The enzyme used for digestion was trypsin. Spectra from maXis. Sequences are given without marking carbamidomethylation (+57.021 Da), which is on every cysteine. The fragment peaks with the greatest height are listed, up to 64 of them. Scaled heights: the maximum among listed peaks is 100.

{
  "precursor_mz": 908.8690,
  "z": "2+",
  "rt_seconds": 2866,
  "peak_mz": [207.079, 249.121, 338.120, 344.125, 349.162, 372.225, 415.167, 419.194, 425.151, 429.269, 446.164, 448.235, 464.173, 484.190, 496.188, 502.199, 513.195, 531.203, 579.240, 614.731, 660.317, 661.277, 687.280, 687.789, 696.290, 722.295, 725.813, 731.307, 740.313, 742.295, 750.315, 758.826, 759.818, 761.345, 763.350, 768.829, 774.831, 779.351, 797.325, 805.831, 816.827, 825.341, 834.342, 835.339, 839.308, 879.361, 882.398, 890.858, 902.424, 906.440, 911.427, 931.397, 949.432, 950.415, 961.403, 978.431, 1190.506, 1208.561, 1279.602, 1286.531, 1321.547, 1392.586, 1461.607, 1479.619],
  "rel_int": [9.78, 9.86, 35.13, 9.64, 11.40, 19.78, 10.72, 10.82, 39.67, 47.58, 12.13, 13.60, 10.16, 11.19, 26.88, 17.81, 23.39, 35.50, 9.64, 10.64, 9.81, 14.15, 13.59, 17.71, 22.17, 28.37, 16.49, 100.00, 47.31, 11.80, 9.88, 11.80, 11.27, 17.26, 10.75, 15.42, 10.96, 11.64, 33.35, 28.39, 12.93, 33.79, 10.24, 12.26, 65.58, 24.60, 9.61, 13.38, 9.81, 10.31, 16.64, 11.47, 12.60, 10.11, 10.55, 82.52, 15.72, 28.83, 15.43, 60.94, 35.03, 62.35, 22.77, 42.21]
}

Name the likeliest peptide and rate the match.
1. ADENTPNHVPDMASMGM (confident)

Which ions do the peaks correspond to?
  207.079 y2 +GM
  338.120 y3 +M
  425.151 y4 +S
  496.188 y5 +A
  839.308 y8 +PDM
  1286.531 y12
  531.203 b5
  742.295 b7 +PN
  879.361 b8 +H
  978.431 b9 +V
  1190.506 b11 +PD
  1321.547 b12 +M
  661.277 b12²⁺
  1392.586 b13 +A
  1479.619 b14 +S
  740.313 b14²⁺
  805.831 b15²⁺ +M
  834.342 b16²⁺ +G
  513.195 b5-H2O
  961.403 b9-NH3
  687.789 b13-H2O²⁺
  1461.607 b14-H2O
  731.307 b14-H2O²⁺
  797.325 b15-NH3²⁺
  825.341 b16-H2O²⁺
  344.125 int(PDM)
  349.162 int(PNH)
  415.167 int(PDMA)
  502.199 int(PDMAS)

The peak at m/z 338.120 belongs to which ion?
That peak, m/z 338.120, is y3: the last 3 residues (MGM), charge 1+.

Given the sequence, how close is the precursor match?
The calculated m/z comes out at 908.8686, for an error of +0.5 ppm.

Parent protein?
Chaperonin CPN60-like 2, mitochondrial (At3g13860, Q93ZM7), residues 556 to 572 (other genes whose proteins hold it: 3).

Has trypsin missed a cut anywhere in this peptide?
No.